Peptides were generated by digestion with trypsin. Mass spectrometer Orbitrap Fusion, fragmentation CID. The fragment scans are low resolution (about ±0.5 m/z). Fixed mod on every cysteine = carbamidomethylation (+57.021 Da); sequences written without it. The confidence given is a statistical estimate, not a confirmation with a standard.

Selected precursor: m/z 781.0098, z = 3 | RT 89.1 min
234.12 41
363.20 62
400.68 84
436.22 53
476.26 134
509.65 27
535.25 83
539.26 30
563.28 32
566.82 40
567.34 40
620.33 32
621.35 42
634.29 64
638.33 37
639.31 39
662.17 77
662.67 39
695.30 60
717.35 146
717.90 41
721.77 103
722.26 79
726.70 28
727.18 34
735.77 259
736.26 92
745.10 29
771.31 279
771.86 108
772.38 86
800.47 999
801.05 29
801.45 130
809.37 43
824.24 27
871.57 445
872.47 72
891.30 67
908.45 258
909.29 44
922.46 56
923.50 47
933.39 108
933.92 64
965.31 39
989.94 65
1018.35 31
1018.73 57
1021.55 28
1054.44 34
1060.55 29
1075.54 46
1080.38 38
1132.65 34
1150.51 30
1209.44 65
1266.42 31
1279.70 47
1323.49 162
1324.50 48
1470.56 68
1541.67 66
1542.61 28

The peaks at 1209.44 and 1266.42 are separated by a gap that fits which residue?
The gap comes to 56.98. The residue that fits is glycine (G), residue mass 57.02.

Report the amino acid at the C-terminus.
Lysine, i.e. K.

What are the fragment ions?
234.12,y2 +SK
363.20,y3 +E
476.26,y4 +L
800.47,y7 +PNI
400.68,y7 2+
871.57,y8 +A
1075.54,y10 +GF
1132.65,y11 +G
566.82,y11 2+
717.35,y14 2+ +GDE
535.25,b5
695.30,b6 +C
809.37,b7 +N
908.45,b8 +V
965.31,b9 +G
1080.38,b10 +D
1209.44,b11 +E
1266.42,b12 +G
1323.49,b13 +G
662.17,b13 2+
1470.56,b14 +F
735.77,b14 2+
1541.67,b15 +A
771.31,b15 2+
933.39,b18 2+ +PNI
989.94,b19 2+ +L
1054.44,b20 2+ +E
891.30,b8-NH3
872.47,y8 13C
909.29,b8 13C
1324.50,b13 13C
1542.61,b15 13C

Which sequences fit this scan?
1. YGQDACNVGDEGGFAPNILESK	highly likely

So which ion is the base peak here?
It is y7 at m/z 800.47: the last 7 residues (PNILESK), charge 1+.

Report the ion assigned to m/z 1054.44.
At m/z 1054.44 the ion is b20 2+, which denotes the first 20 residues (YGQDACNVGDEGGFAPNILE), charge 2+.

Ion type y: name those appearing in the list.
y2, y3, y4, y7, y8, y10, y11 and y14.